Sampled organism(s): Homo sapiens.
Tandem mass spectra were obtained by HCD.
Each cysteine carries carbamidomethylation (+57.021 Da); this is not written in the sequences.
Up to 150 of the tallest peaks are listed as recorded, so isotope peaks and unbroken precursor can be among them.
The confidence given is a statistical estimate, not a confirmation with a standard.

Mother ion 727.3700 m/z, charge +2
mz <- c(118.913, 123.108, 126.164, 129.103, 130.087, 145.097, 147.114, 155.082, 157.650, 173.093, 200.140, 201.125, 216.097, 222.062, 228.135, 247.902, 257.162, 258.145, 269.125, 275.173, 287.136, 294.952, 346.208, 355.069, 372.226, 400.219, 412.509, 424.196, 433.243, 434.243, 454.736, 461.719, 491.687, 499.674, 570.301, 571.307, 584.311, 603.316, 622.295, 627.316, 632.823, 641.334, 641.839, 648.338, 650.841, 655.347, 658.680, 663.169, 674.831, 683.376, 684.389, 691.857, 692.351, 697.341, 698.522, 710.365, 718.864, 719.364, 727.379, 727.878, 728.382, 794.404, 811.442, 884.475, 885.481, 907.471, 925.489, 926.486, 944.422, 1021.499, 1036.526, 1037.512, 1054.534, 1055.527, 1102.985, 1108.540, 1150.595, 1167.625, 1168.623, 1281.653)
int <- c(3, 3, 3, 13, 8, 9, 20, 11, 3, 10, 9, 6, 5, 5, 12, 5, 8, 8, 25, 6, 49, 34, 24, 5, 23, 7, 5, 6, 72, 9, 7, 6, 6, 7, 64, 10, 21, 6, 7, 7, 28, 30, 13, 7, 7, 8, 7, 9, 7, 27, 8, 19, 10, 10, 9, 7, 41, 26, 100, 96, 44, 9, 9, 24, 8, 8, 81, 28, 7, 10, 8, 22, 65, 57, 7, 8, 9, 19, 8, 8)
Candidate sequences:
#1 ATNLENQLHSAQK (prob. 90%)
PTMs: none; Elemental formula: C60H100N20O22; Theoretical neutral mass: 1452.7321 Da; From protein: Coiled-coil domain-containing protein 92 (CCDC92, Q53HC0); Location: 20-32; Order not shown by the fragments: none
Assignments:
mz,ion
147.114,y(1)
275.173,y(2)
346.208,y(3)
433.243,y(4)
570.301,y(5)
683.376,y(6)
811.442,y(7)
925.489,y(8)
1054.534,y(9)
1167.625,y(10)
584.311,y(10)++
1281.653,y(11)
641.334,y(11)++
691.857,y(12)++
173.093,b(2)
287.136,b(3)
400.219,b(4)
1021.499,b(9)
1108.540,b(10)
129.103,y(1)-H2O
130.087,y(1)-NH3
257.162,y(2)-H2O
258.145,y(2)-NH3
907.471,y(8)-H2O
454.736,y(8)-NH3++
1036.526,y(9)-H2O
1037.512,y(9)-NH3
1150.595,y(10)-NH3
632.823,y(11)-NH3++
155.082,b(2)-H2O
269.125,b(3)-H2O
145.097,a(2)
372.226,a(4)
718.864,precursor-NH3++
727.379,precursor++
200.140,internal-NL-CO
216.097,internal-TN
228.135,internal-NL
424.196,internal-HSAQ
434.243,y(4) iso1
571.307,y(5) iso1
641.839,y(11)++ iso1
719.364,precursor-NH3++ iso1
727.878,precursor++ iso1
728.382,precursor++ iso2
926.486,y(8) iso1
1168.623,y(10) iso1